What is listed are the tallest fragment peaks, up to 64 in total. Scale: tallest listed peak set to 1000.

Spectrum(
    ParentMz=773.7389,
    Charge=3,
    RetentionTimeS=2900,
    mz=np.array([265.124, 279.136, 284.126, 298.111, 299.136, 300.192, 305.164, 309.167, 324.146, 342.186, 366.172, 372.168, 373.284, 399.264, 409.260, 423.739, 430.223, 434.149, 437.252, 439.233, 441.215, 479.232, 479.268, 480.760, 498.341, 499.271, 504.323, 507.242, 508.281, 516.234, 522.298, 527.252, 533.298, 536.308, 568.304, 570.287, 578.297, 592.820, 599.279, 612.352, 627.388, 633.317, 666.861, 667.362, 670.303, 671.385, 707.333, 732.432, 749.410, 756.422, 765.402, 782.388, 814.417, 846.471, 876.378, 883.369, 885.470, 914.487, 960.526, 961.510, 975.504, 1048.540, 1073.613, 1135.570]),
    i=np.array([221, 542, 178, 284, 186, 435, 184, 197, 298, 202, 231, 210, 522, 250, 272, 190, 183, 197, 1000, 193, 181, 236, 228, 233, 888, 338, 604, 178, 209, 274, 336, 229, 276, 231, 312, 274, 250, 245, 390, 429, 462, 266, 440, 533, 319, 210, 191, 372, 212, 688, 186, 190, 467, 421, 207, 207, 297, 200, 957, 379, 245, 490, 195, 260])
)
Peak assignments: y4 498.34; b4 499.27; b10^2 592.82; b5 612.35; y5 627.39; y6 756.42; b13^2 782.39; b7 814.42; y7 885.47; y8 1048.54; y9 1135.57
Proposed peptides:
* HTFLLSDEKLSYEEEPLLR (99%)
PTMs: none
Chemical formula: C105H163N25O34
Monoisotopic mass: 2318.1794 Da
Bonds covered: 9 of 18
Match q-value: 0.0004
Protein: Chloroplast acetyl-CoA carboxylase (LOC123424503, A0A5C1YV39)
Protein positions: 1299-1317
Observed mass: 2318.195 Da

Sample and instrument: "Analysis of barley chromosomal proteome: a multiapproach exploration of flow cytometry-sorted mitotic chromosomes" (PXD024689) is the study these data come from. The sample derives from Hordeum vulgare. Conditions of this sample: strain: Morex. Digestion protease: trypsin. The instrument used was maXis.